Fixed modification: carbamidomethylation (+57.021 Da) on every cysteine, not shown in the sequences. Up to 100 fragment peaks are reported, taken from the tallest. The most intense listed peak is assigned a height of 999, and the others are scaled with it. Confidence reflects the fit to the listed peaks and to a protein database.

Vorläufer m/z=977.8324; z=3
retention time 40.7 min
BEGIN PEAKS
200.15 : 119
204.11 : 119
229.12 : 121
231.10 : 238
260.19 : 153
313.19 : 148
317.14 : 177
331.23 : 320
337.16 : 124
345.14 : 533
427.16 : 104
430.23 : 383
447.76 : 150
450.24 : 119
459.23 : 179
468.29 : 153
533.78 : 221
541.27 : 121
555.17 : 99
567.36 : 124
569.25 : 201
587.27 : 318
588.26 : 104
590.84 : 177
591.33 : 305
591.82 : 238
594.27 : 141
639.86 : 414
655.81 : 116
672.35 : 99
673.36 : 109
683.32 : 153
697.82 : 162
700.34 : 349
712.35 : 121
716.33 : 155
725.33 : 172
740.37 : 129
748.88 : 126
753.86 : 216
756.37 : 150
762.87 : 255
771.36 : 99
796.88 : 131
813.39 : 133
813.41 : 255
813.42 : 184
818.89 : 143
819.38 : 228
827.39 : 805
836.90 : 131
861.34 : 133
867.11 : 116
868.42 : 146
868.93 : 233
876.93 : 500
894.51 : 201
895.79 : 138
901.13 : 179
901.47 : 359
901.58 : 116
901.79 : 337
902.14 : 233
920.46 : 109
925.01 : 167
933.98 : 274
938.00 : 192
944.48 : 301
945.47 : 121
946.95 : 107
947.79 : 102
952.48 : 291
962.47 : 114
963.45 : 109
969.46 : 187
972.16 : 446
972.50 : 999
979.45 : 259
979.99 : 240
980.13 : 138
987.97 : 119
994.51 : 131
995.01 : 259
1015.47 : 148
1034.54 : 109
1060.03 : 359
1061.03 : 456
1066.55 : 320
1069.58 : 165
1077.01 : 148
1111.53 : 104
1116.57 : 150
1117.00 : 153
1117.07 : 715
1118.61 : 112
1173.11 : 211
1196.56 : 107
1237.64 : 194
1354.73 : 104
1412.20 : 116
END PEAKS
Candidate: TENIEILMNHDTLEVLGDNNVVHAIK
Posterior probability: 0.99
PTMs: none | Elemental formula: C126H207N35O43S | Monoisotopic mass: 2930.4808 Da | Mass error: -1.8 ppm | Intensity explained: 49% | Backbone bonds with an ion: 17 of 25 | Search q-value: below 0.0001 | Observed mass: 2930.475 Da | Order not shown by the fragments: T1-E2, N9-D11, T12-L13, G17-D18, N19-V21, I25-K26
Labelled peaks: b2 (231.10), y2 (260.19), int(NVV) (313.19), a3 (317.14), y3 (331.23), b3 (345.14), y8^2 (447.76), int(NVVH) (450.24), y4 (468.29), y10^2 (533.78), y5 (567.36), b5-H2O (569.25), b5 (587.27), y12^2 (639.86), b11^2 (655.81), b6-NH3 (683.32), b12-NH3^2 (697.82), b6 (700.34), b13-H2O^2 (753.86), b13^2 (762.87), b7 (813.42), b14-NH3^2 (818.89), b14-NH3^2 M+1 (819.38), b14^2 (827.39), b15-NH3^2 (868.42), b15-NH3^2 M+1 (868.93), b15^2 (876.93), y8 (894.51), b8 (944.48), p-NH3^3 (972.16), p-NH3^3 M+1 (972.50), y18^2 (994.51), y18^2 M+1 (995.01), y19^2 (1060.03), y10 (1066.55), y20^2 (1116.57), y21^2 (1173.11), y22^2 (1237.64)

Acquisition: The origin of the sample is Flavobacterium sp. F52. Recorded for this sample: strain: DSM2064 (UW101); material: whole cells; medium: minimal A medium with xyloglucan. Proteins were proteolysed with trypsin. Mass spectrometer used: Orbitrap Fusion.